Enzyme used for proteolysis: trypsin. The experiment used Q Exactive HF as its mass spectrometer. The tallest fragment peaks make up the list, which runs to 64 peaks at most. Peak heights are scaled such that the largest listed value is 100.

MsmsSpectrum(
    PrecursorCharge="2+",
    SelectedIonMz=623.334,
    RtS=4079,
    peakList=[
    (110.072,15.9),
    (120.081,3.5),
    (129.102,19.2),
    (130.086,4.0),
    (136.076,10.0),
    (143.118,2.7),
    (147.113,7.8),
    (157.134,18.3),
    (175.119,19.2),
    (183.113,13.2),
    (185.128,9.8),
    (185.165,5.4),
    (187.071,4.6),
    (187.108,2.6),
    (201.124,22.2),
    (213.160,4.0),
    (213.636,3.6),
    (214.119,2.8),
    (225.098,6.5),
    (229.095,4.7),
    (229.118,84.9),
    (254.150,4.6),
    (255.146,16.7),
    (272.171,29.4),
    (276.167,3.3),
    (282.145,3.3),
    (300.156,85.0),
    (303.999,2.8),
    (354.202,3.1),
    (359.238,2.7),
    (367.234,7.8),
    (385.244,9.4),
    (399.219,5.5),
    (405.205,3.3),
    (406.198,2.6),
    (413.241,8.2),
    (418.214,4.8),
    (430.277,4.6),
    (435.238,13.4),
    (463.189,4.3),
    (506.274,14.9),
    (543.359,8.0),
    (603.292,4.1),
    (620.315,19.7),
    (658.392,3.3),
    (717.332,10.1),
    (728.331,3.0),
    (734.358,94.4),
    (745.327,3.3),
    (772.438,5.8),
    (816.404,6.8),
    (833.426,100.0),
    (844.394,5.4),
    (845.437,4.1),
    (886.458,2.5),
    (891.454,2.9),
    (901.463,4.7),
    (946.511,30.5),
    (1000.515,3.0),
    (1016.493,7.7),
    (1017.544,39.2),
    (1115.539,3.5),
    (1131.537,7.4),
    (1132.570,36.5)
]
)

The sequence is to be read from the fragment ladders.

The precursor at m/z 623.334 with charge 2+ has a neutral mass of 1244.653 Da.

y series (read from the C-terminus; start 19.018, water plus a proton):
y1 175.119: +156.101 = R
y2 272.171: +97.052 = P
y3 435.238: +163.067 = Y
y4 506.274: +71.036 = A
y5 620.315: +114.041 = N
y6 734.358: +114.043 = N
y7 833.426: +99.068 = V
y8 946.511: +113.085 = L/I
y9 1017.544: +71.033 = A
y10 1132.570: +115.026 = D
Step from the final y ion to the whole peptide (MH+): 113.09 = L/I

From a start of one proton (1.007), the b ions read from the N-terminal end:
b2 229.118: +228.111 = a gap that fits D + L/I, or E + V, or M + P (order open)
b3 300.156: +71.038 = A
b4 413.241: +113.085 = L/I

This spectrum was matched to IDALVNNAYPR, which has a computed mass of 1244.651 Da. The mass differences alone cannot distinguish L from I.

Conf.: 99%
Matched peaks:
Y immonium: 136.076
internal-AL-CO: 157.134
y1: 175.119
internal-AL: 185.128
internal-LV-CO: 185.165
internal-DA: 187.071
a2: 201.124
internal-LV: 213.160
internal-VN: 214.119
internal-NN: 229.095
b2: 229.118
y2-NH3: 255.146
y2: 272.171
b3-H2O: 282.145
b3: 300.156
a4: 385.244
b4: 413.241
y3: 435.238
y4: 506.274
y5-NH3: 603.292
y5: 620.315
y6-NH3: 717.332
y6: 734.358
y7-NH3: 816.404
y7: 833.426
y8: 946.511
y9-NH3: 1000.515
y9: 1017.544
y10-NH3: 1115.539
y10: 1132.570
Further peaks fit a co-eluting peptide: IDDENDLAAIR/2 at m/z 622.81, with y3 359.238, y4 430.277, y5 543.359, y6 658.392